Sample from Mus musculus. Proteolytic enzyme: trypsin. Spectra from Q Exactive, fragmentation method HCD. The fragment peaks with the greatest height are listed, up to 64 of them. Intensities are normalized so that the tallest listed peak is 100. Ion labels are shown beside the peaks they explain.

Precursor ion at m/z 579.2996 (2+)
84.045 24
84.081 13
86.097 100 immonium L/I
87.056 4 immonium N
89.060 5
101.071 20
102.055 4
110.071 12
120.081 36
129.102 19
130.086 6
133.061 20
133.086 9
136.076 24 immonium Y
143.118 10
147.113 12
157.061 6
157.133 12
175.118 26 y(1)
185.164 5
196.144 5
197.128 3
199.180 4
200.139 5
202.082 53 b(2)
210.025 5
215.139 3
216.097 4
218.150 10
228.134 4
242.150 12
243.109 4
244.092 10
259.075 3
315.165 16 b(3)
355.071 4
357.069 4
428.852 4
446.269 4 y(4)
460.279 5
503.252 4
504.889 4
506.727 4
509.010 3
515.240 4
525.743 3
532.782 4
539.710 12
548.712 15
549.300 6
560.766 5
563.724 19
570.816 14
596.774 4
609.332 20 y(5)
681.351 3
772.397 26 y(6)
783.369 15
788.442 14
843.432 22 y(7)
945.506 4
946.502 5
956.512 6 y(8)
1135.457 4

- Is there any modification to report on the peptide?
  The answer is no.

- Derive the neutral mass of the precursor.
  From (m/z − 1.00728) × 2 we get 1156.585 Da.

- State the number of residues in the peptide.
  Residues: 10.

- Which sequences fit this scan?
  SNLAYYTAVR [confident, 99%]

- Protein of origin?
  Contactin-3 (Cntn3, Q07409), residues 871 to 880.

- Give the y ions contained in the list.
  y1, y4, y5, y6, y7 and y8.

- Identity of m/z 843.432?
  The signal at m/z 843.432 is annotated y(7): the last 7 residues (AYYTAVR), charge 1+.